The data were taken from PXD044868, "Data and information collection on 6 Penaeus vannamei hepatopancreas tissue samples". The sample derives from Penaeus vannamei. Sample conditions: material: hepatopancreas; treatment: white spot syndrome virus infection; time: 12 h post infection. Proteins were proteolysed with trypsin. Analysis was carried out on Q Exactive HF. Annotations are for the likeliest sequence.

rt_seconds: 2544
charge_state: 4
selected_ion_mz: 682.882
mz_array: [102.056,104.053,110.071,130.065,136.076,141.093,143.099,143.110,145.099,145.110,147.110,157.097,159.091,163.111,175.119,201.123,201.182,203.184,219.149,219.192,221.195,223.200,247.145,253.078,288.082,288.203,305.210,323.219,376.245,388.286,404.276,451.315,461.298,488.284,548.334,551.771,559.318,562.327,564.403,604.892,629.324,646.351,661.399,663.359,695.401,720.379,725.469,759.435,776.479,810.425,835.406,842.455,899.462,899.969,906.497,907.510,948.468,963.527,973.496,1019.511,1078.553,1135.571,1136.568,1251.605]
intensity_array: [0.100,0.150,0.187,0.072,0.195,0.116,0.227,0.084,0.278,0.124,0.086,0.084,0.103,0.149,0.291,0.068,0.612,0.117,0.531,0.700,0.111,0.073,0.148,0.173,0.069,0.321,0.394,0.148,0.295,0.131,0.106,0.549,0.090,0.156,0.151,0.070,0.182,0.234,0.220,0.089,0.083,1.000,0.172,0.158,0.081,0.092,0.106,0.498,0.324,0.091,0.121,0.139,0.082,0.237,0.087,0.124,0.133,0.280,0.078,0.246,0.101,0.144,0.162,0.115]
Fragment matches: 451.32 y1 | 305.21 whole tag | 776.48 y4 | 376.25 b1 | 1019.51 b7 | 562.33 b2 | 564.40 y2 | 661.40 b3 | 104.05 imm M | 948.47 b6 | 725.47 y7++ | 159.09 imm W | 102.06 imm E | 604.89 y5++ | 288.08 int(GDD)
Suggested sequence: [iTRAQ8plex]-AWVGDDAMEIQK[iTRAQ8plex]PDIK[iTRAQ8plex] 99%
Modified residues: an iTRAQ 8-plex tag on the N-terminus, an iTRAQ 8-plex tag on K12 and an iTRAQ 8-plex tag on K16; Theoretical neutral mass: 2727.5034 Da; Source protein: protein-glutamine gamma-glutamyltransferase (B6CGM1); Protein positions: 653-668; Species: Penaeus vannamei; Termini: one end was not made by the enzyme; Order not shown by the fragments: G4-D6, M8-E9, I10-Q11, P13-D14